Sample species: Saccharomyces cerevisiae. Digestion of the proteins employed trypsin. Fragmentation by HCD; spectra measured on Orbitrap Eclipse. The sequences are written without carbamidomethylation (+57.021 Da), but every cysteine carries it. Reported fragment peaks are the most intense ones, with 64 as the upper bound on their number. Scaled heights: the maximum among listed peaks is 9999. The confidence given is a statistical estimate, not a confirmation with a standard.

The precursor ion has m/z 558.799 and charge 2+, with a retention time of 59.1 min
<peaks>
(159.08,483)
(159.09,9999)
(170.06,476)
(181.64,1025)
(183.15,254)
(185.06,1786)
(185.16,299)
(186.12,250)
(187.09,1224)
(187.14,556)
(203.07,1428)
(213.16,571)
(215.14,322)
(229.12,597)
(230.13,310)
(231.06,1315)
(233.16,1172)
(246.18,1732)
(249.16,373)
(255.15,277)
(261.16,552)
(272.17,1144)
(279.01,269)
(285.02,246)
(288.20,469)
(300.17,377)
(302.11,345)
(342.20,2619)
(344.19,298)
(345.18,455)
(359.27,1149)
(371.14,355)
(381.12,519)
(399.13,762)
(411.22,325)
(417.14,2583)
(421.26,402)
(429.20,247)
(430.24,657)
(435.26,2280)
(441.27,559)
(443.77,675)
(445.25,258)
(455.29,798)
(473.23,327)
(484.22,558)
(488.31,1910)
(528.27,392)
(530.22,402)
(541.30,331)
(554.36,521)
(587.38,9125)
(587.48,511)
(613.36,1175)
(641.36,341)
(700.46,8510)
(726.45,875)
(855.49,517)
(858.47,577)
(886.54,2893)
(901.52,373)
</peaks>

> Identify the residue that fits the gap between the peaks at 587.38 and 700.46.
Peak-to-peak difference 113.08; matches leucine or isoleucine (L/I), residue mass 113.08.

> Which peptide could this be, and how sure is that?
1. DDWIVEIVK (0.99)

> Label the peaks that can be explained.
- y2 +VK, 246.18
- y3 +I, 359.27
- y4 +E, 488.31
- y5 +V, 587.38
- y6 +I, 700.46
- y7 +W, 886.54
- y7²⁺, 443.77
- b2 +DD, 231.06
- b3 +W, 417.14
- y7-NH3²⁺, 435.26
- b3-H2O, 399.13
- a2, 203.07
- int. IV-CO, 185.16
- int. IV, 213.16
- int. VE, 229.12
- int. WI-CO, 272.17
- int. WI, 300.17
- int. DW, 302.11
- int. IVE, 342.20
- int. VEIV, 441.27
- int. IVEI, 455.29
- Imm-W, 159.09

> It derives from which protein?
Dolichyl-phosphate-mannose--protein mannosyltransferase 6 (PMT6, P42934), residues 460 to 468.

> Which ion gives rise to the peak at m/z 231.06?
m/z 231.06 is identified as b2, representing the first 2 residues (DD), charge 1+.